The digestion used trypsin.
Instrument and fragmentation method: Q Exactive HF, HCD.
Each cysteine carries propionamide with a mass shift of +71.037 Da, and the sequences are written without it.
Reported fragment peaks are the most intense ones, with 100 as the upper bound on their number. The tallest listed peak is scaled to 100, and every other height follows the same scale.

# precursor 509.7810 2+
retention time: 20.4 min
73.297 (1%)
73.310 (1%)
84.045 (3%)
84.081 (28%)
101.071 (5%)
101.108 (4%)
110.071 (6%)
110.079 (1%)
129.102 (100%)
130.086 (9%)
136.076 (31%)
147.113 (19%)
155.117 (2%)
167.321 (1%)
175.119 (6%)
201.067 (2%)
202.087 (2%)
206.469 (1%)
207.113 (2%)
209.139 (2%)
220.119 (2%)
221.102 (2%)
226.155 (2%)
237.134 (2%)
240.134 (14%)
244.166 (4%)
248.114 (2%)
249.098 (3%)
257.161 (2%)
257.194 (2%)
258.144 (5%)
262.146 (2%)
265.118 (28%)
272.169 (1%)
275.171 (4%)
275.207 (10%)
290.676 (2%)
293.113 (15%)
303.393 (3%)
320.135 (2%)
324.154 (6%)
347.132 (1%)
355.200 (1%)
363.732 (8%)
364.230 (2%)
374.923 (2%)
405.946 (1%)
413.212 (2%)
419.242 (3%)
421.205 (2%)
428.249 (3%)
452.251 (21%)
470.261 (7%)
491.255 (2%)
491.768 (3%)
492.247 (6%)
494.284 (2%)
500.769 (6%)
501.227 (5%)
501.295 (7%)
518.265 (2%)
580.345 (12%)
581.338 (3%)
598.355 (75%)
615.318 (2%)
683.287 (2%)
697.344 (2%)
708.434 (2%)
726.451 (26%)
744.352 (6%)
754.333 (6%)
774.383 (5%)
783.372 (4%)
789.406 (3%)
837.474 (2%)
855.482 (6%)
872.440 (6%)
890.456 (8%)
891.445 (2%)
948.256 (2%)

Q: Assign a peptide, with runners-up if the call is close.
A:
- YEKPPEKK (almost certain, 99%)

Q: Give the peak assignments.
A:
- 84.045: imm E-H2O
- 84.081: imm K-NH3
- 101.108: imm K
- 129.102: y_1-H2O
- 130.086: y_1-NH3
- 136.076: imm Y
- 147.113: y_1
- 226.155: int(KP)
- 240.134: int(EK-H2O)
- 258.144: int(EK)
- 265.118: a_2
- 275.207: y_2
- 290.676: y_5-H2O(2+)
- 293.113: b_2
- 324.154: int(PPE)
- 363.732: y_6(2+)
- 419.242: y_7-H2O(2+)
- 421.205: b_3
- 428.249: y_7(2+)
- 452.251: int(EKPP)
- 500.769: prec-H2O(2+)
- 501.227: b_4-NH3
- 501.295: y_4
- 518.265: b_4
- 580.345: y_5-H2O
- 581.338: y_5-NH3
- 598.355: y_5
- 615.318: b_5
- 708.434: y_6-H2O
- 726.451: y_6
- 744.352: b_6
- 837.474: y_7-H2O
- 855.482: y_7
- 872.440: b_7